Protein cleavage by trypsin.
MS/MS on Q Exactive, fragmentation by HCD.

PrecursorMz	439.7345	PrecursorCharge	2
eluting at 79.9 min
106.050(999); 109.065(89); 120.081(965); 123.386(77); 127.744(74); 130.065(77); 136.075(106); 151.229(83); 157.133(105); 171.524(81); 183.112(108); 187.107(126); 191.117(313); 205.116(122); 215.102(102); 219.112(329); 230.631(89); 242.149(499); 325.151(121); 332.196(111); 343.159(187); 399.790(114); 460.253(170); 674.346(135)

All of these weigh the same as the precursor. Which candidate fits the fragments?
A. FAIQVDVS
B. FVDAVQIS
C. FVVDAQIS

Candidate A. Count the b and y ions that match: 6 for A, 1 for B and 1 for C.

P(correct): 99%
Annotation: 106.050: y1, 120.081: immonium F, 187.107: y2-H2O, 191.117: a2, 205.116: y2, 215.102: internal VD, 219.112: b2, 242.149: internal IQ, 332.196: b3, 343.159: internal QVD, 460.253: b4, 674.346: b6